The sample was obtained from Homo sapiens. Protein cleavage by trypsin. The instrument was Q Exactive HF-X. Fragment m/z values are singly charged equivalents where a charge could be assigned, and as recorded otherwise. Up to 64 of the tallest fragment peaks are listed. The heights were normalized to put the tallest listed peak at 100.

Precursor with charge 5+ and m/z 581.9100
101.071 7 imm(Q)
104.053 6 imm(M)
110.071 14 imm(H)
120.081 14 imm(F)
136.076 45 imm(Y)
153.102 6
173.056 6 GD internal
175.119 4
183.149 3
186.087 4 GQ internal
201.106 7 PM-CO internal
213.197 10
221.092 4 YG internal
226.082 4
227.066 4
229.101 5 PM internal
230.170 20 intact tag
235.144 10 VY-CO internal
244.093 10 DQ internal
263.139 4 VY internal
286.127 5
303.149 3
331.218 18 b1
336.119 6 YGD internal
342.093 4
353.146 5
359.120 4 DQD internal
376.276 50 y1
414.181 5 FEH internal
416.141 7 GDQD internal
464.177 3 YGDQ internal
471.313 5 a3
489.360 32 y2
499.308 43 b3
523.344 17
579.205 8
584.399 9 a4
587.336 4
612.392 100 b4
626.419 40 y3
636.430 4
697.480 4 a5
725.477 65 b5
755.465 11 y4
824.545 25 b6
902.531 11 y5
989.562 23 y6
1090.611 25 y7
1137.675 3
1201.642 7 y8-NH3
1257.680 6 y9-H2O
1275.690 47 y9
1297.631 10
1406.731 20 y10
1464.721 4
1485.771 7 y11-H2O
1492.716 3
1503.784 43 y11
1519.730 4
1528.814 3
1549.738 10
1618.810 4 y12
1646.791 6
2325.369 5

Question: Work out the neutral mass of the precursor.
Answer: The value is 2904.514 Da, the product of (m/z − 1.00728) and 5.

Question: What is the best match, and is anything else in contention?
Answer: (tmt)-TPALIVYGDQDPMGQTSFEHLK(tmt)
How sure: near certain
Could also be: none close

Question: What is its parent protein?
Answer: Putative protein-lysine deacylase ABHD14B (ABHD14B, Q96IU4), residues 152 to 173.

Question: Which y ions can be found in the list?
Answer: y1, y2, y3, y4, y5, y6, y7, y9, y10, y11 and y12.